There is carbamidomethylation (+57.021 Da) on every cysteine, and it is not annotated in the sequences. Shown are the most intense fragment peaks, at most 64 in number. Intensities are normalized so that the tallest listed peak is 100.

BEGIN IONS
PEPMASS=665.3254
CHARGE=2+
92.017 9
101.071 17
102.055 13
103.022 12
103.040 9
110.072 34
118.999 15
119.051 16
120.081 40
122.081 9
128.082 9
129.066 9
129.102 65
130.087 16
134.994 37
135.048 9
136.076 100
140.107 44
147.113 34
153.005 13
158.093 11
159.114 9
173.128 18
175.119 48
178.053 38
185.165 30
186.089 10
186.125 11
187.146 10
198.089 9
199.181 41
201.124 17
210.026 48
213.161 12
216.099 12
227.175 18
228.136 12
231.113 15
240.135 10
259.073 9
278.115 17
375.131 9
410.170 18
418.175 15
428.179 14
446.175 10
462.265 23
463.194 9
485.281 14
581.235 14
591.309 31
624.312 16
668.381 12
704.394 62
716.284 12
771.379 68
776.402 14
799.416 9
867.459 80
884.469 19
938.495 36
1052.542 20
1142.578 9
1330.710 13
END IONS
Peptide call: GGYNAYLESLSR
Assignment confidence: 99%
Alternatives: none
Mods: none
Formula: C58H88N16O20
Calculated mass: 1328.6361 Da
Precursor mass error: +0.1 ppm
Share of listed intensity explained: 32%
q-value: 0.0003
Protein: GTPase-activating protein GYP8 (GYP8, P43570)
Protein positions: 22-33
Taxon: Saccharomyces cerevisiae
Peak identities:
- Imm-E, 102.055
- Imm-Y, 136.076
- y1-NH3, 158.093
- y1, 175.119
- b3, 278.115
- b4-NH3, 375.131
- y4, 462.265
- b5, 463.194
- y5, 591.309
- y6, 704.394
- y7, 867.459
- y8, 938.495
- y9, 1052.542

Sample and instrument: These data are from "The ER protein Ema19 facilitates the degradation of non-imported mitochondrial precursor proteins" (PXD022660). Organisms in this study: Chlamydomonas reinhardtii and Saccharomyces cerevisiae. Experimental condition: material: cell lysate; medium: full medium with 2% glucose; extract: GFP-Trap co-immunoprecipitation, on-bead tryptic digest. Proteolysis: trypsin. MS used: Q Exactive HF. Where isotope peaks gave a fragment's charge, it was converted to its singly charged m/z.